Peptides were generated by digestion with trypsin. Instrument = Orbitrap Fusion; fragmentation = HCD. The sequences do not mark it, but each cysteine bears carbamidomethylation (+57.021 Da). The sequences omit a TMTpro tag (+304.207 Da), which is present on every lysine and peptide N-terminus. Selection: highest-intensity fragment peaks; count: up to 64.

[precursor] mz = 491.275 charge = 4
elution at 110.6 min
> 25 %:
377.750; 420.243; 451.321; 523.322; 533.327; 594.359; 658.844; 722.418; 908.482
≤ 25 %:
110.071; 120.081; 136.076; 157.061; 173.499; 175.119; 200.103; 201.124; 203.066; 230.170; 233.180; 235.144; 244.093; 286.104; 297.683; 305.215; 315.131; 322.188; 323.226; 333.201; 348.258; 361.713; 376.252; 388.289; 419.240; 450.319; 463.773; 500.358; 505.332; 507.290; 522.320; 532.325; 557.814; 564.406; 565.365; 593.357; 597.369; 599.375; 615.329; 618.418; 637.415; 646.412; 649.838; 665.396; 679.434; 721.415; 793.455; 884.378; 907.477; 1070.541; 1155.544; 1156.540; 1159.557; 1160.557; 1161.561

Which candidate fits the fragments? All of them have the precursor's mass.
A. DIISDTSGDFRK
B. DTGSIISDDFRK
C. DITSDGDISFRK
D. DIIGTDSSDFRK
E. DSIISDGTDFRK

Candidate A. Match counts for b and y ions: 10 for A, 4 for B, 5 for C, 6 for D and 4 for E.

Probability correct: 99%
Annotation: 451.321 (y1), 420.243 (b1), 533.327 (b2), 377.750 (y3++), 658.844 (y9++), 505.332 (a2), 557.814 (y7++), 201.124 (internal IS), 507.290 (y6++), 646.412 (b3), 305.215 (whole tag), 615.329 (y8++), 649.838 (y9-H2O++), 618.418 (a3), 120.081 (immonium F), 463.773 (y5++), 203.066 (internal SD)